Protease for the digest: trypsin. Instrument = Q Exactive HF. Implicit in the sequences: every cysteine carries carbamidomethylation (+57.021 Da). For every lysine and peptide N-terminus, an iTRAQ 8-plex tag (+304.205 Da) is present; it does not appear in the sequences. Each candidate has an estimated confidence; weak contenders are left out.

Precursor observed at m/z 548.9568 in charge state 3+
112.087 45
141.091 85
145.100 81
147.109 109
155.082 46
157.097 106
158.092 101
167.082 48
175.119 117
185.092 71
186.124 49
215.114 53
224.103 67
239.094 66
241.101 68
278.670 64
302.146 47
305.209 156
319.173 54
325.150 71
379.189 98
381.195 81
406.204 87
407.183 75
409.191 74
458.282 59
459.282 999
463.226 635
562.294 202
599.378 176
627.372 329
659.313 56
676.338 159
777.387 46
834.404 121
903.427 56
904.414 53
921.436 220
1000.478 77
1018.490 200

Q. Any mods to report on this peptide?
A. No, none to report.

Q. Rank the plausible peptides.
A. PGPAPSGTNVGSSGR (99%)

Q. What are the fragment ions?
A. 459.28 is b2 | 463.23 is y5 | 627.37 is b4 | 921.44 is y10 | 562.29 is y6 | 1018.49 is y11 | 599.38 is a4 | 676.34 is y7 | 834.40 is y9 | 175.12 is y1 | 157.10 is int. VG | 158.09 is y1-NH3 | 406.20 is y4 | 1000.48 is y11-H2O | 409.19 is y9-NH3 2+ | 185.09 is int. PS | 903.43 is y10-H2O | 659.31 is y7-NH3 | 319.17 is y3 | 904.41 is y10-NH3 | 215.11 is y2-NH3 | 167.08 is int. PS-H2O | 302.15 is y3-NH3 | 777.39 is y8 | 155.08 is int. GP | 112.09 is imm(R-NH3)

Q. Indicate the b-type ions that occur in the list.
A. b2 and b4.

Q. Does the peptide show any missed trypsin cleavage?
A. Missed cleavages: none.